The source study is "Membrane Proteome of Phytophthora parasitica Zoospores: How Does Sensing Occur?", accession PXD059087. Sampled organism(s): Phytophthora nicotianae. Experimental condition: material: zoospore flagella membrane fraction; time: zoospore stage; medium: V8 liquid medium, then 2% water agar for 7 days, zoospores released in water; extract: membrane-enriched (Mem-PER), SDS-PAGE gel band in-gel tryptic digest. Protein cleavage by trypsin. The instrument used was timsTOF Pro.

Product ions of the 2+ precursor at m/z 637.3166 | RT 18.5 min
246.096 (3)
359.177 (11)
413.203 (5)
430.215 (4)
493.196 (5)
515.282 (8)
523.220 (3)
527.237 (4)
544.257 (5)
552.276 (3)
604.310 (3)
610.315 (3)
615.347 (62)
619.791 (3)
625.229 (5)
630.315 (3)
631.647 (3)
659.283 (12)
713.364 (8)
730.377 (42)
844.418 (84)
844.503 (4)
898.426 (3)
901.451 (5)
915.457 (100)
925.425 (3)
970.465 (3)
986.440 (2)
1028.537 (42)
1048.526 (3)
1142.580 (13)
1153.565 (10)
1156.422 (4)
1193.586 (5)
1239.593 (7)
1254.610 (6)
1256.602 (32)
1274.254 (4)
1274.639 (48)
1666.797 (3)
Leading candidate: MNLANDPTIER
Estimated probability: 99%
Mods: none | Chemical formula: C52H88N16O19S | Theoretical neutral mass: 1272.6132 Da | Matched intensity: 67% | Backbone bonds with an ion: 7 of 10 | Observed mass: 1272.619 Da | Specificity: one end was not made by the enzyme | Order taken from the database: P7-I9, E10-R11
Explained peaks: 359.177 b(3)+, 430.215 b(4)+, 527.237 b(5)-NH3+, 544.257 b(5)+, 615.347 y(5)+, 659.283 b(6)+, 730.377 y(6)+, 844.418 y(7)+, 898.426 y(8)-NH3+, 915.457 y(8)+, 970.465 b(9)+, 1028.537 y(9)+, 1142.580 y(10)+